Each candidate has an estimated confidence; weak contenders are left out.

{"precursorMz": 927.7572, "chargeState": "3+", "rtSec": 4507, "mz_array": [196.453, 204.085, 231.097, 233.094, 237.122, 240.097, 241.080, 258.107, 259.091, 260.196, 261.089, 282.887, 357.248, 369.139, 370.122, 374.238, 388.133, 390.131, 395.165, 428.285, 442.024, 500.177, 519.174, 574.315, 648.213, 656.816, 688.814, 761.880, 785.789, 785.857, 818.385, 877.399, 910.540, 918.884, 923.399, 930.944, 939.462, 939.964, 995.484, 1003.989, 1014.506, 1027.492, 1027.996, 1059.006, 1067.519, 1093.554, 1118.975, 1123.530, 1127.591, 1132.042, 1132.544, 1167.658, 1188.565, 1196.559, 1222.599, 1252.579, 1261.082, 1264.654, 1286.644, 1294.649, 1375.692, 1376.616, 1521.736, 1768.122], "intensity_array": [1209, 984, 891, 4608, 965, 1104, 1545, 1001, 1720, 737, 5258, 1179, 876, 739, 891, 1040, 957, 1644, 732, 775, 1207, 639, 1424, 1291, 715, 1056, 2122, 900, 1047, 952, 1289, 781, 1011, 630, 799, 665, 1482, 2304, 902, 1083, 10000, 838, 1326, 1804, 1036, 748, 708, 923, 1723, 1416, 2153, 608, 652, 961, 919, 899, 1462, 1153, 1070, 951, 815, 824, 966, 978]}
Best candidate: MEEEEQQEQVEQHLPVEDEANIK
Confidence: secure, 99%
PTMs: none
Precursor mass error: +1.8 ppm
Intensity explained: 66%
Backbone bonds with an ion: 13 of 22
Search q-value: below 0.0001
Source protein: Calmodulin regulated spectrin associated protein family member 3 (CAMSAP3, A0A671XIA2)
Location: 739-761
Organism: Sparus aurata
Order taken from the database: M1-E2, E8-V10, E11-Q12, P15-V16, E17-D18, E19-A20, I22-K23
Fragment ions: y2 (260.196); y3 (374.238); y5 (574.315); y7 (818.385); y9 (1014.506); y10 (1127.591); y11 (1264.654); y13 (1521.736); y16++ (939.462); y18++ (1067.519); y19++ (1132.042); y20++ (1196.559); y21++ (1261.082); b2 (261.089); b3 (390.131); b4 (519.174); b5 (648.213); y12-NH3 (1375.692); y16-NH3++ (930.944); y18-NH3++ (1059.006); y19-NH3++ (1123.530); y21-NH3++ (1252.579); a2 (233.094); int(EE-CO) (231.097); int(EQ-H2O) (240.097); int(EE-H2O) (241.080); int(EQ) (258.107); int(EE) (259.091); int(EEE-H2O) (370.122); int(EEE) (388.133); int(EQH) (395.165); y16++ iso1 (939.964); y19++ iso1 (1132.544)

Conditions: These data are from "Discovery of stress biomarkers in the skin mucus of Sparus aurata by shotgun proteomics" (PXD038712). The sample derives from Sparus aurata. Recorded for this sample: material: skin mucus; treatment: hypoxia. The digestion used trypsin. The instrument in this experiment was Q Exactive.